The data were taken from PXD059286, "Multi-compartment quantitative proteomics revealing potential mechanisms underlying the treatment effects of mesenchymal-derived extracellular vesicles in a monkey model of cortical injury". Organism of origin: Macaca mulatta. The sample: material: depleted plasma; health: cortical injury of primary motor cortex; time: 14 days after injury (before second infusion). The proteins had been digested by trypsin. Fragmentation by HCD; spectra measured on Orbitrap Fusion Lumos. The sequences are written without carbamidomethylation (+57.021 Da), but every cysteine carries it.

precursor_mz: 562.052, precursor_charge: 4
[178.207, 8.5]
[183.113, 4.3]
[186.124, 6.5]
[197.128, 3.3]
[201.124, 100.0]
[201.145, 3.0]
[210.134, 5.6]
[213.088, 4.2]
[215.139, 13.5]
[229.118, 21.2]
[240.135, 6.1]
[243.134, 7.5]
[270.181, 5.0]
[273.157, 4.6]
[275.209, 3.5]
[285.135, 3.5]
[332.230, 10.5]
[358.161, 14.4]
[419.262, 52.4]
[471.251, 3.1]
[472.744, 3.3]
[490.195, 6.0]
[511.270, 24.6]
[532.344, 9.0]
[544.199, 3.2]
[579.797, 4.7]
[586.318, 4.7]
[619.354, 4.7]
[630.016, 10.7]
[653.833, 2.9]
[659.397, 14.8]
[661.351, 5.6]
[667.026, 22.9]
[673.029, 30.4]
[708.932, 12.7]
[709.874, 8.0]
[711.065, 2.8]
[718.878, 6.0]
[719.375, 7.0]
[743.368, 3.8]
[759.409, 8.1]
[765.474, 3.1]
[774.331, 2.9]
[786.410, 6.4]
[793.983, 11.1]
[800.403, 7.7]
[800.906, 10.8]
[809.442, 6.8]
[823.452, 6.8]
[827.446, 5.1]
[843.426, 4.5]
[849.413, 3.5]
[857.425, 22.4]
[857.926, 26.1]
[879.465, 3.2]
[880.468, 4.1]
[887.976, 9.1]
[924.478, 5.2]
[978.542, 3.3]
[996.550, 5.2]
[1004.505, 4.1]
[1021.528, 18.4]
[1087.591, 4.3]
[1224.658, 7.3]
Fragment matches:
186.124 → internal-GK
201.124 → a2+
210.134 → y4++
213.088 → internal-PD
215.139 → internal-LE-CO
229.118 → b2+
243.134 → internal-LE
273.157 → internal-SGK
275.209 → y2+
285.135 → internal-FH
332.230 → y3+
358.161 → b3+
419.262 → y4+
471.251 → b4+
490.195 → internal-PDYN
511.270 → y9++
532.344 → y5+
579.797 → y10++
630.016 → y16+++
661.351 → b11++
673.029 → y17+++
709.874 → y12++
718.878 → b12++
719.375 → b12++ M+1
759.409 → y13++
800.403 → b13++
800.906 → b13++ M+1
809.442 → y7+
823.452 → y14++
827.446 → b7+
857.425 → b14++
857.926 → b14++ M+1
879.465 → y15-NH3++
887.976 → y15++
924.478 → y8+
1004.505 → y9-NH3+
1021.528 → y9+
1087.591 → b9+
1224.658 → b10+
Sequence: DLEIEKVLFHPDYNISGKK (very strong, 99%)
Mods: none; Explained intensity: 77%; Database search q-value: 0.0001